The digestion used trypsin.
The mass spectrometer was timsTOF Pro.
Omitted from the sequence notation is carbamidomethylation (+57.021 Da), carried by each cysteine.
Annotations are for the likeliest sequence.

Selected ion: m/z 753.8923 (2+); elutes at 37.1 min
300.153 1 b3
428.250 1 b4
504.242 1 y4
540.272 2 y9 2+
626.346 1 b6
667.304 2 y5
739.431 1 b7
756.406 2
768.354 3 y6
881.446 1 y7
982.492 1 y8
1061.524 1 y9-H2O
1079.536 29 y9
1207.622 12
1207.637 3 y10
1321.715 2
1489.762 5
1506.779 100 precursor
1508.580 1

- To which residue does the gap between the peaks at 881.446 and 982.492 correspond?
  The spacing of 101.046 matches threonine (T), whose residue mass is 101.048.

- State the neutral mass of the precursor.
  Applying (m/z − 1.00728) × 2 yields 1505.770 Da.

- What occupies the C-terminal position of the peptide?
  Arginine (R).

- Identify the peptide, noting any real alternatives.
  DAIKPTLTYEEAR (99%)

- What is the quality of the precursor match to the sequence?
  The m/z should be 753.8936 in theory, so the error is -1.7 ppm.

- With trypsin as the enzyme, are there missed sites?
  The peptide contains none.

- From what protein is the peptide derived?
  Uncharacterized protein (CCNA_01026, A0A0H3C6A8), residues 113 to 125.

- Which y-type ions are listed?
  y4, y5, y6, y7, y8, y9 and y10.